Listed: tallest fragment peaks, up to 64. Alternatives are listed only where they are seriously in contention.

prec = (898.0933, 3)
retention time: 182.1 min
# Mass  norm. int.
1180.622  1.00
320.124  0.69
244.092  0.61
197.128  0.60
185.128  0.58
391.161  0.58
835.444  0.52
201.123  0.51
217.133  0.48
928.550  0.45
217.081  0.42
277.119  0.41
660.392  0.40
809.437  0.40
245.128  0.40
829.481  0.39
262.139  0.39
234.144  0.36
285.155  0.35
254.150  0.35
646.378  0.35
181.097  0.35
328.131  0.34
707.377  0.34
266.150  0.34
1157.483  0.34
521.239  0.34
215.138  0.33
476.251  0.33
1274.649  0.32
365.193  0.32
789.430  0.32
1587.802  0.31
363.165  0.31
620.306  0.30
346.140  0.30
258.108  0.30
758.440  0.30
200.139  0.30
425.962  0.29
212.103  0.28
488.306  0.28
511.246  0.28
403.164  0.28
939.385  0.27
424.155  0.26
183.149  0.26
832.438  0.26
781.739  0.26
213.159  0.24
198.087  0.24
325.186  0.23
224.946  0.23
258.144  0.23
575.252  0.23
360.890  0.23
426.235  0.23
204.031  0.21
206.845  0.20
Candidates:
1) FGDAISEFDANPTM[+15.9949]PFFEVLDVSK [highly likely, 90%]
Molecular formula: C123H178N26O40S
Theoretical neutral mass: 2691.2414 Da
Intensity explained: 17%
Backbone bonds with an ion: 6 of 23
Protein: NADH-quinone oxidoreductase subunit C (ndhJ, Q8KEC1)
Location: 26-49
Protein's organism: Chlorobaculum tepidum
Residues whose order the peaks leave open: F1-D3, I5-M14, P15-F17, V19-V22, S23-K24
Matched peaks: 1180.622 y(10) | 320.124 b(3) | 391.161 b(4) | 660.392 y(6) | 234.144 y(2) | 789.430 y(7) | 363.165 a(4)

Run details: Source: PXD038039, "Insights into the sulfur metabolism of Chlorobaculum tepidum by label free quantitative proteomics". Sample from Chlorobaculum tepidum TLS. Sample details: material: whole cell lysate; time: 20 hours post incubation. Digestion enzyme: trypsin. Fragmentation: HCD.